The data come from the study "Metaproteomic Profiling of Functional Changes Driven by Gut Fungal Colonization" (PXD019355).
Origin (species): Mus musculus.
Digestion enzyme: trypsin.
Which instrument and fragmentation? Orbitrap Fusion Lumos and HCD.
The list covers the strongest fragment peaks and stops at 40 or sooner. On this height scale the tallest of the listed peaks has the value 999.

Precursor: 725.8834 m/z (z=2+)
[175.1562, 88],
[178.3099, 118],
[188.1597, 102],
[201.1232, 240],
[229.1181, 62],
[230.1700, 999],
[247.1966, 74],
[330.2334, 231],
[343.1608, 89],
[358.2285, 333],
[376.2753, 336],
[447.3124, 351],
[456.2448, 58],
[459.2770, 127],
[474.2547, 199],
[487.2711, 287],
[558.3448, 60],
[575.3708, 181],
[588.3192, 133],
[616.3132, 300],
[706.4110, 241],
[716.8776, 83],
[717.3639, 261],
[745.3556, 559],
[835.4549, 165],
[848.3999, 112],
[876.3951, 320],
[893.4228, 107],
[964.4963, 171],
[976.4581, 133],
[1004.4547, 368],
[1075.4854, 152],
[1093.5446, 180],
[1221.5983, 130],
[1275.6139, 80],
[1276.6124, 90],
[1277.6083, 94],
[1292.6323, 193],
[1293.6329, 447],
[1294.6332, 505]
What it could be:
- (tmt)-QEEEMQAK(tmt): 99%
Modifications: a TMT 6/10/11-plex tag on the N-terminus and a TMT 6/10/11-plex tag on K8
Formula: C55[13C]8H105N13[15N]2O21S
Calculated mass: 1449.7539 Da
Organism: Mus musculus
Precursor neutral mass: 1449.752 Da
Order taken from the database: none
Marked peaks:
m/z 230.1700: intact tag
m/z 330.2334: a1
m/z 358.2285: b1
m/z 376.2753: y1
m/z 447.3124: y2
m/z 459.2770: a2
m/z 487.2711: b2
m/z 558.3448: y3-NH3
m/z 575.3708: y3
m/z 588.3192: a3
m/z 616.3132: b3
m/z 706.4110: y4
m/z 716.8776: p-H2O++
m/z 717.3639: p-NH3++
m/z 745.3556: b4
m/z 835.4549: y5
m/z 848.3999: a5
m/z 876.3951: b5
m/z 964.4963: y6
m/z 976.4581: a6
m/z 1004.4547: b6
m/z 1075.4854: b7
m/z 1093.5446: y7